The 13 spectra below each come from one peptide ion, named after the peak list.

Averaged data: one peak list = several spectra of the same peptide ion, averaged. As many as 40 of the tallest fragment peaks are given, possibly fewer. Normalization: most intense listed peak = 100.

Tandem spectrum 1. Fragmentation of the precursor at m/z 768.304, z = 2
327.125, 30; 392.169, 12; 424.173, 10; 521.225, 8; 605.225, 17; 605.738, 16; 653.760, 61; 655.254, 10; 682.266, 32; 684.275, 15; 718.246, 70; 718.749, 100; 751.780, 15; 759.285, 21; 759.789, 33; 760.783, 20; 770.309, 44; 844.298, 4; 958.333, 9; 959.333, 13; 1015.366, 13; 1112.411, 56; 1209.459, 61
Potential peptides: {"GDGPPPGNC(+57.02)YEC(+57.02)GR": "99%"}
Mods: carbamidomethylation on C9 and carbamidomethylation on C12
Chemical formula: C61H90N20O23S2
Order not fixed by the main ion series: G1-D2, C12-R14
Identified fragments:
b4	327.125
y3	392.169
b5	424.173
b6	521.225
y10 2+	605.225
y11 2+	653.760
y12 2+	682.266
y5	684.275
parent-H2O 2+	759.285
parent-NH3 2+	759.789
y6	844.298
y7	958.333
b10	1015.366
y9	1112.411
y10	1209.459

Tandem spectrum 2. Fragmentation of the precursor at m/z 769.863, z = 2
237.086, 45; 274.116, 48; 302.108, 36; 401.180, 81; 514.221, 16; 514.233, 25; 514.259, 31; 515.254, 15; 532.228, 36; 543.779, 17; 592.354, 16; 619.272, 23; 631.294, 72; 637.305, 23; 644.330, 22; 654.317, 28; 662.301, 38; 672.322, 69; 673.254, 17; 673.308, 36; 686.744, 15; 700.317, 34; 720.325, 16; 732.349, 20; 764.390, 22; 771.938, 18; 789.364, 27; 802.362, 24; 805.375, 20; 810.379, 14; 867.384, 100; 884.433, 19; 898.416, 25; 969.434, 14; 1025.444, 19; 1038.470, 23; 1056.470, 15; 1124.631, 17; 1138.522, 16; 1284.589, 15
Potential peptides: {"DWVLGTPEGTFVSM": "99%"}
Mods: none
Chemical formula: C70H103N15O22S
Order not fixed by the main ion series: D1-W2, G5-T6, P7-E8, G9-T10, F11-V12, S13-M14
Identified fragments:
y2	237.086
a2	274.116
b2	302.108
b3	401.180
b4	514.259
b4 isotope	515.254
int PEGTF	532.228
int PEGTFV	631.294
a6	644.330
b6-H2O	654.317
b6	672.322
y8	867.384
b8	898.416
y10	1025.444
b10-H2O	1038.470
b10	1056.470
y11	1138.522
b12-H2O	1284.589

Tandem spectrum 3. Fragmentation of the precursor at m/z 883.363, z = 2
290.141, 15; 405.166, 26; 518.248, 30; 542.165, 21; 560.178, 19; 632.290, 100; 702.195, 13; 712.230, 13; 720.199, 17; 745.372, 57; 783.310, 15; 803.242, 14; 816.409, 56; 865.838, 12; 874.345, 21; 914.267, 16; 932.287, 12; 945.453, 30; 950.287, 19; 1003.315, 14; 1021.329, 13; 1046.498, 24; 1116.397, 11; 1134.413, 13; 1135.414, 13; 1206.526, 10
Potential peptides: {"EAEDDC(+57.02)TEALNLDDR": "99%"}
Mods: carbamidomethylation on C6
Chemical formula: C68H108N20O33S
Order not fixed by the main ion series: E1-A2, E3-D5, D14-R15
Identified fragments:
y2	290.141
y3	405.166
y4	518.248
b5-H2O	542.165
b5	560.178
y5	632.290
b6-H2O	702.195
b6	720.199
y6	745.372
y13 2+	783.310
b7-H2O	803.242
y7	816.409
parent-H2O 2+	874.345
b8-H2O	932.287
y8	945.453
b8	950.287
b9-H2O	1003.315
b9	1021.329
y9	1046.498
b10-H2O	1116.397
b10	1134.413
b10 isotope	1135.414
y10	1206.526

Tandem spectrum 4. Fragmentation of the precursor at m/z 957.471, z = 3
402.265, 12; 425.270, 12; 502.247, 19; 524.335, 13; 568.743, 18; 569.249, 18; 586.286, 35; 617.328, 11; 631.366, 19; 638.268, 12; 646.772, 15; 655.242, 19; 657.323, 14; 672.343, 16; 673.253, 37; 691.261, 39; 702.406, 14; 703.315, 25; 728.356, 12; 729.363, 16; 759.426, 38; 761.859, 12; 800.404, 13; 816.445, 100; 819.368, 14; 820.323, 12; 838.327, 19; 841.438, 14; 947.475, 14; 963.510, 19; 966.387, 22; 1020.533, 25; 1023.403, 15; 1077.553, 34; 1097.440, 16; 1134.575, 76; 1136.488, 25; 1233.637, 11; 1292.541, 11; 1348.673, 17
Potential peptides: {"EC(+57.02)GSGTVFQGISSLVDVGGGFGGATQAIAK": "99%"}
Mods: carbamidomethylation on C2
Chemical formula: C123H196N34O43S
Order not fixed by the main ion series: E1-V7, S12-V15, T25-Q26, A27-K30
Identified fragments:
y4	402.265
y14 2+	617.328
y6	631.366
b7-H2O	673.253
b7	691.261
y7	702.406
y8	759.426
y9	816.445
b8-H2O	820.323
b8	838.327
y10	963.510
b9	966.387
y11	1020.533
b10	1023.403
y12	1077.553
y13	1134.575
b11	1136.488
y14	1233.637
b13-H2O	1292.541
y15	1348.673

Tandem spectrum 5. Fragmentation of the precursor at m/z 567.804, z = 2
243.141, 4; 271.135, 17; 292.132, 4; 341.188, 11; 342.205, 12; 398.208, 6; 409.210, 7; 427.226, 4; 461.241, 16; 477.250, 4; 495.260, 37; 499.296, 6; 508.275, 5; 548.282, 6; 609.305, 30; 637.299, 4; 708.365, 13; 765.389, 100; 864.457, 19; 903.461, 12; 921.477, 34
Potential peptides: {"GGVGVGVNPGHGK": "99%"}
Mods: none
Chemical formula: C48H79N17O15
Order not fixed by the main ion series: G1-V3, H11-K13
Identified fragments:
a4	243.141
b4	271.135
int PGH	292.132
y3	341.188
y4	398.208
b6-H2O	409.210
b6	427.226
y10 2+	461.241
y5	495.260
b7-H2O	508.275
y6	609.305
y7	708.365
y8	765.389
y9	864.457
y10	921.477

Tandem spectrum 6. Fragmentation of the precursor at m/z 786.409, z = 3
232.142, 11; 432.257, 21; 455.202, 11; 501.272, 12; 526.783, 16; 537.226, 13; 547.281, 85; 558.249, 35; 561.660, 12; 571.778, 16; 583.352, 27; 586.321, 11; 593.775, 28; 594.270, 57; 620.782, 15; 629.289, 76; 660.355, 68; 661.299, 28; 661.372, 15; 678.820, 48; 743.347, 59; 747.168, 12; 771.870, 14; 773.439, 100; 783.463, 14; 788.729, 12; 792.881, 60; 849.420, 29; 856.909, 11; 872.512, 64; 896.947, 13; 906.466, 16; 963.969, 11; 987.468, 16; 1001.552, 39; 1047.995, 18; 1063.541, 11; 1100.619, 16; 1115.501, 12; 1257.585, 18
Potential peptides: {"FGHFTAPLDEAAVEVILDLSGR": "99%"}
Mods: none
Chemical formula: C107H165N27O33
Order not fixed by the main ion series: F1-A6, P7-E10, L19-S20, G21-R22
Identified fragments:
y2	232.142
y4	432.257
int PLDE	455.202
y9 2+	501.272
y5	547.281
b10 2+	558.249
y11 2+	586.321
b11 2+	593.775
b12 2+	629.289
y6	660.355
b6	661.299
b13 2+	678.820
b14 2+	743.347
y7	773.439
b15 2+	792.881
b16 2+	849.420
y8	872.512
b17-H2O 2+	896.947
y9	1001.552
b20 2+	1063.541
y10	1100.619
b10	1115.501
b12	1257.585

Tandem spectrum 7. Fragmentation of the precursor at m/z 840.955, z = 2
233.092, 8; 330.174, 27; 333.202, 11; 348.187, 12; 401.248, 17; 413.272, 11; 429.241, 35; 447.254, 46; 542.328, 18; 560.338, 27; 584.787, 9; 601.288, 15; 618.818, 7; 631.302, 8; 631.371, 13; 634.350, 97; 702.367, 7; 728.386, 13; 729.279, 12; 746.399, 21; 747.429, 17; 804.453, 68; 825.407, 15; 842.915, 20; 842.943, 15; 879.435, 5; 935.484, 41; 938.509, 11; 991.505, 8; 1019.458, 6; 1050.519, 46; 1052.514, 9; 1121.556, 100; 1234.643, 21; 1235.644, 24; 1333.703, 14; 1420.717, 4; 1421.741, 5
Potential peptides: {"FLSVIADMGLPGFSVK": "99%"}
Mods: none
Chemical formula: C79H125N17O21S
Order not fixed by the main ion series: F1-L2, P11-F13, S14-K16
Identified fragments:
b3-H2O	330.174
y3	333.202
b3	348.187
int LSVI	413.272
b4-H2O	429.241
b4	447.254
b5-H2O	542.328
b5	560.338
b6	631.371
y6	634.350
y14-NH3 2+	702.367
b7-H2O	728.386
b7	746.399
y7	747.429
y8	804.453
y9	935.484
y10	1050.519
y11	1121.556
y12	1234.643
y12 isotope	1235.644
y13	1333.703
y14	1420.717
y14 isotope	1421.741

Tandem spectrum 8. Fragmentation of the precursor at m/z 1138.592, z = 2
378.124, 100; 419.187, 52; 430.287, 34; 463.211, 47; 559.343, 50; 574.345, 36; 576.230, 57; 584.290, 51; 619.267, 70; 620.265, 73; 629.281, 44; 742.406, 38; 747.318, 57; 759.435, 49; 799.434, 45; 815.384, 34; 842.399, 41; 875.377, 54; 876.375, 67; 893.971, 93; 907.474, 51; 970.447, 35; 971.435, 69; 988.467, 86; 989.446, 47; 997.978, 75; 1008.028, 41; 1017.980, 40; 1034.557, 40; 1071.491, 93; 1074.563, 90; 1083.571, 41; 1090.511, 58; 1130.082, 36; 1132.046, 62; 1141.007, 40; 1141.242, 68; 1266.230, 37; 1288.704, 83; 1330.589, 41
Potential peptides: {"FDDLQQQLTITSQQAEALVK": "90%"}
Mods: none
Chemical formula: C99H162N26O35
Order not fixed by the main ion series: F1-D3, L4-Q5, T9-I10, T11-A15, A17-K20
Identified fragments:
b3	378.124
y4	430.287
y5	559.343
b5	619.267
b6	747.318
b7	875.377
b8-H2O	970.447
b8-NH3	971.435
b8	988.467
b9-H2O	1071.491
y10	1074.563
parent-NH3 2+	1130.082
y12	1288.704

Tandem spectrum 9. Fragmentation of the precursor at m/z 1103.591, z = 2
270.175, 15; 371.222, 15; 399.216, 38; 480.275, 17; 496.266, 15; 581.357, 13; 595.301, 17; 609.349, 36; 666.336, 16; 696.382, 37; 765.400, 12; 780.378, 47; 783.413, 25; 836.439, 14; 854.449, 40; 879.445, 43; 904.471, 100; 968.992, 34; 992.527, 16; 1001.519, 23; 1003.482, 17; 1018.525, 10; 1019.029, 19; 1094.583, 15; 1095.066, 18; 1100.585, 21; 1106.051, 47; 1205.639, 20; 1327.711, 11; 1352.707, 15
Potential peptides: {"GIVEPISSAFVNIVNADYVAK": "99%"}
Mods: none
Chemical formula: C101H160N24O31
Order not fixed by the main ion series: G1-I2, Y18-K21
Identified fragments:
b3	270.175
a4	371.222
b4	399.216
y4	480.275
b5	496.266
a6	581.357
y5	595.301
b6	609.349
y6	666.336
b7	696.382
b8-H2O	765.400
y7	780.378
b8	783.413
b9-H2O	836.439
b9	854.449
y8	879.445
y17 2+	904.471
y18 2+	968.992
y9	992.527
b10	1001.519
y19 2+	1018.525
y19 2+ isotope	1019.029
parent-NH3 2+	1095.066
b11	1100.585
y11	1205.639
b13	1327.711
y12	1352.707

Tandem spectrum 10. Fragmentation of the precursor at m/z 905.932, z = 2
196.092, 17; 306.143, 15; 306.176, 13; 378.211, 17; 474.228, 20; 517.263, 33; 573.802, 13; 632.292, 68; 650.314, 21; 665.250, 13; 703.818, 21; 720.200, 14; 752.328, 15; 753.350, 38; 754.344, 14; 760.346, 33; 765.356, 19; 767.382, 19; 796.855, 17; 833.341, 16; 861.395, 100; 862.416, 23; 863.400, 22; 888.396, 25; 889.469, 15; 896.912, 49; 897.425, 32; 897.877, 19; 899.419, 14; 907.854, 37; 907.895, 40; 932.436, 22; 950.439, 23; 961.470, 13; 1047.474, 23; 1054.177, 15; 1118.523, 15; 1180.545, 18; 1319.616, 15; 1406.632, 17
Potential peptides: {"FASVSGSGASVTQN(+0.98)GSTPR": "99%"}
Mods: deamidation on N14
Chemical formula: C74H119N23O30
Order not fixed by the main ion series: F1-A2, G6-G8, S10-V11, G15-R19
Identified fragments:
b3	306.143
b5-H2O	474.228
y5	517.263
y6	632.292
y15 2+	703.818
y16 2+	753.350
y7	760.346
y17 2+	796.855
y8	861.395
parent-H2O 2+	896.912
parent-H2O 2+ isotope	897.425
b11-H2O	932.436
b11	950.439
y10	1047.474
y11	1118.523
y14	1319.616
y15	1406.632

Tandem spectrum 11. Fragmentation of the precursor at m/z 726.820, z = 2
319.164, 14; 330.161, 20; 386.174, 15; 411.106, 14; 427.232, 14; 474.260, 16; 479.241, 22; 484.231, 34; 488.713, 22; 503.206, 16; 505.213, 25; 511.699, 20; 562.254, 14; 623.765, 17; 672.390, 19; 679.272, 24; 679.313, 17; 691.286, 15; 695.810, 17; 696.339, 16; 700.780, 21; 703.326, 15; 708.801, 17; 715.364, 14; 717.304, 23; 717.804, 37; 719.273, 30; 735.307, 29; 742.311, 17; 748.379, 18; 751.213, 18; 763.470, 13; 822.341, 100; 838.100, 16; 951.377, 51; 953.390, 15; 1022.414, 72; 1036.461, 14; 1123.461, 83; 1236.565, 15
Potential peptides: {"ESLTAESETADGDK": "99%"}
Mods: none
Chemical formula: C57H93N15O29
Order not fixed by the main ion series: E1-S2, E8-T9, A10-D11, G12-K14
Identified fragments:
y3	319.164
b3	330.161
b5-H2O	484.231
y10-NH3 2+	503.206
y5	505.213
y10 2+	511.699
y7-H2O	717.304
parent-H2O 2+	717.804
y7	735.307
y8	822.341
y9	951.377
y10	1022.414
y11	1123.461
y12	1236.565

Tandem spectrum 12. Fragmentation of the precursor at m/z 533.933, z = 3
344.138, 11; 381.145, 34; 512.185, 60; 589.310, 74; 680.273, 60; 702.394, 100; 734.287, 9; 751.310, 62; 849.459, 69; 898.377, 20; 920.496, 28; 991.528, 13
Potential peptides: {"EHNMPAAFLDDVIK": "99%"}
Mods: none
Chemical formula: C71H110N18O22S
Order not fixed by the main ion series: E1-N3, D10-K14
Identified fragments:
int LDD	344.138
b3	381.145
b4	512.185
y5	589.310
b6	680.273
y6	702.394
b7-NH3	734.287
b7	751.310
y7	849.459
b8	898.377
y8	920.496
y9	991.528

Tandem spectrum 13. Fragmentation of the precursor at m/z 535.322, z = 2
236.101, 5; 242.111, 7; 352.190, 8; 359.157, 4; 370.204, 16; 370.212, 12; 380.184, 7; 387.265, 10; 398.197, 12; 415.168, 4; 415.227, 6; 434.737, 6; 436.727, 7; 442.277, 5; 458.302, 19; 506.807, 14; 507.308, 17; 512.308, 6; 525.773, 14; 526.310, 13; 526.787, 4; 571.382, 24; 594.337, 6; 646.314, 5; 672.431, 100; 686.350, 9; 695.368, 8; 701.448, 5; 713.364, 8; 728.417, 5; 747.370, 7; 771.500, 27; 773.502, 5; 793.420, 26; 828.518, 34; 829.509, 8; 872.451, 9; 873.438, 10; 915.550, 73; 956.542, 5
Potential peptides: {"GPSGVTIAIVR": "99%"}
Mods: none
Chemical formula: C47H84N14O14
Order not fixed by the main ion series: I9-R11
Identified fragments:
b3	242.111
a5	370.204
b5-H2O	380.184
y3	387.265
b5	398.197
y4	458.302
y10 2+	506.807
y10 2+ isotope	507.308
parent-H2O 2+	526.310
y5	571.382
y6	672.431
y7	771.500
y8	828.518
y8 isotope	829.509
y9	915.550

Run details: The sample was sourced from Zea mays. Fragment ions were generated by CID.